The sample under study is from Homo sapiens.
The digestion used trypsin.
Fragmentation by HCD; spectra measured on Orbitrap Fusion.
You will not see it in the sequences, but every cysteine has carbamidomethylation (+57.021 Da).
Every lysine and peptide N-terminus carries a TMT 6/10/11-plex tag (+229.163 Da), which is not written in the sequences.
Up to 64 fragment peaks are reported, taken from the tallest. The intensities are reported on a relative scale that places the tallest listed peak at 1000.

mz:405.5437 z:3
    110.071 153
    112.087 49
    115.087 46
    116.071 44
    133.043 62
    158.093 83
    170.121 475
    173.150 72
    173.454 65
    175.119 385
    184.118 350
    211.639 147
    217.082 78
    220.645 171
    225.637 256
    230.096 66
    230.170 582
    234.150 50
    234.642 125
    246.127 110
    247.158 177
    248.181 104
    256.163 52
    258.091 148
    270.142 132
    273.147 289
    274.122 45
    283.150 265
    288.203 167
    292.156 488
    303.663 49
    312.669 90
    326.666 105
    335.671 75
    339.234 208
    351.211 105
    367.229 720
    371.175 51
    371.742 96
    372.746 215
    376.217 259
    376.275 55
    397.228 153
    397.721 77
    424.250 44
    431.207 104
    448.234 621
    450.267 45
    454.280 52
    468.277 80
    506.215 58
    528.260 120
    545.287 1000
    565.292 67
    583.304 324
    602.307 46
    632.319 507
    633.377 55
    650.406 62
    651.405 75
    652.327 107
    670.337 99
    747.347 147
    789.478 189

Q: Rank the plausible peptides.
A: HTDSPCLR (prob. 99%)

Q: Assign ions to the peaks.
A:
* 545.287 = y4
* 367.229 = b1
* 448.234 = y3
* 230.170 = whole tag
* 632.319 = y5
* 292.156 = b3^2+
* 175.119 = y1
* 184.118 = b1^2+
* 583.304 = b3
* 273.147 = y4^2+
* 283.150 = b3-H2O^2+
* 225.637 = b2-H2O^2+
* 339.234 = a1
* 288.203 = y2
* 110.071 = imm. H
* 258.091 = PC internal
* 747.347 = y6
* 234.642 = b2^2+
* 528.260 = y4-NH3
* 246.127 = CL-CO internal
* 652.327 = b4-H2O
* 326.666 = b4-H2O^2+
* 431.207 = y3-NH3
* 670.337 = b4
* 158.093 = y1-NH3
* 468.277 = b2
* 217.082 = TD internal
* 335.671 = b4^2+
* 565.292 = b3-H2O
* 230.096 = PC-CO internal
* 133.043 = imm. C(cam)
* 371.175 = PCL internal
* 112.087 = imm. R-NH3
* 274.122 = CL internal
* 450.267 = b2-H2O

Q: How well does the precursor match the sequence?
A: The error is +1.3 ppm, given a calculated m/z of 405.5432.

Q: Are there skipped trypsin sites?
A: No.

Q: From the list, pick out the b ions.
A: b1, b2, b3 and b4.

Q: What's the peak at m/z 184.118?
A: Identity of m/z 184.118: b1^2+ - the first residue (H), charge 2+.